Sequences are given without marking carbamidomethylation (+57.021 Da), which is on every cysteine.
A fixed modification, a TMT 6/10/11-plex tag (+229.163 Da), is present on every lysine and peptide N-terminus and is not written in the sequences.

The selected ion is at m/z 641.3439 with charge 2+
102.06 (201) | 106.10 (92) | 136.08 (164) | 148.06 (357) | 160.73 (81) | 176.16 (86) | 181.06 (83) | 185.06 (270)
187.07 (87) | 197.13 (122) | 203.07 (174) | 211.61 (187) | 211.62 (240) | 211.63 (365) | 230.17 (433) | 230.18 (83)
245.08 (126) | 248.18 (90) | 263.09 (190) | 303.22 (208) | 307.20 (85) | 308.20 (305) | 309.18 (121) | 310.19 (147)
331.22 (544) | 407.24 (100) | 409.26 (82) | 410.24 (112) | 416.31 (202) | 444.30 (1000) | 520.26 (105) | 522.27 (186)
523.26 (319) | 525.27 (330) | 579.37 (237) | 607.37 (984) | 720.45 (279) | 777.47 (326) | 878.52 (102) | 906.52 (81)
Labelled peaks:
148.06	y1
263.09	y2
331.22	b1
444.30	b2
607.37	b3
720.45	b4
777.47	b5
906.52	b6
245.08	y2-H2O
303.22	a1
416.31	a2
579.37	a3
878.52	a6
187.07	internal GE
102.06	imm. E
136.08	imm. Y
230.17	tag ion
Proposed peptide: TLYLGEIDE
Chance of being right: 99%
Modified residues: only the fixed ones | Chemical formula: C55[13C]4H93N10[15N]O20 | Precursor error: +2.3 ppm | Matched intensity: 59% | Bond coverage: 8 of 8 | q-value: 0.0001 | Protein's organism: Drosophila melanogaster | Stretches of unproven order: none

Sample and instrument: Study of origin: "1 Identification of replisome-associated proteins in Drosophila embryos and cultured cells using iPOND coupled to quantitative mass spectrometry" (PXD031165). In terms of species, the sample is from Drosophila melanogaster. The sample: material: whole embryos; time: 3-5 h after egg laying (post-MZT); extract: iPOND streptavidin pull-down of EdU-labelled nascent chromatin; multiplexed conditions: EdU pulse and thymidine chase replicates. Cleaved with trypsin. Note that fragmentation was by HCD.